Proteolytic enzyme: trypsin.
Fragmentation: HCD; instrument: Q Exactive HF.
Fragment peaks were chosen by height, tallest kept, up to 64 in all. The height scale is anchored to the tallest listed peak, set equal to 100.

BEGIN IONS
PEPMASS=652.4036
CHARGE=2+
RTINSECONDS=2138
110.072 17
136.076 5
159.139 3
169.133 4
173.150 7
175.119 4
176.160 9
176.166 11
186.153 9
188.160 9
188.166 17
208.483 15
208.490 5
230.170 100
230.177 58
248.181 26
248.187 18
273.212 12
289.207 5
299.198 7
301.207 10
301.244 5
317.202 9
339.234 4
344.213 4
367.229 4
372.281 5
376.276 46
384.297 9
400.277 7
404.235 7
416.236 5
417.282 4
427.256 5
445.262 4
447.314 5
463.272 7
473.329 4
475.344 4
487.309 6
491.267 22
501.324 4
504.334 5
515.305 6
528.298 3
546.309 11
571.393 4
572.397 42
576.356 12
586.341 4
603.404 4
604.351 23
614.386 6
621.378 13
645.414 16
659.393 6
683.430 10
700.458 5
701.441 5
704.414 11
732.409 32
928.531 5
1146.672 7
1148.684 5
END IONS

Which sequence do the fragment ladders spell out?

The neutral mass calculated from the precursor m/z 652.4036 and charge 2+ is 1302.793 Da.

y ladder from the C-terminus, baseline water + proton = 19.018:
y1 376.276: +357.258 = K(+229.16)
y2 475.344: +99.068 = V
y3 572.397: +97.053 = P
y4 700.458: +128.061 = Q
Remaining mass between the last y ion and MH+: 603.34 = an unresolved gap

For the b series, read from the N-terminus and start from a proton (1.007):
b1 317.202: +316.195 = S with the terminal +229.16
b2 404.235: +87.033 = S
b3 491.267: +87.032 = S
b4 604.351: +113.084 = L/I
b5 732.409: +128.058 = Q
b7 928.531: +196.122 = a gap consistent with P + V
Step from the final b ion to the whole peptide (MH+ - H2O): 357.26 = K(+229.16)

The assignment is (tmt)-SSSLQPVK(tmt), and calculation gives its mass as 1302.791 Da. The masses do not tell L from I, so that choice is not read from the ladders.

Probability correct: 0.99
Annotated peaks: 230.170 whole tag; 289.207 a1; 317.202 b1; 376.276 y1; 404.235 b2; 463.272 a3; 475.344 y2; 491.267 b3; 572.397 y3; 576.356 a4; 586.341 b4-H2O; 604.351 b4; 683.430 y4-NH3; 700.458 y4; 704.414 a5; 732.409 b5; 928.531 b7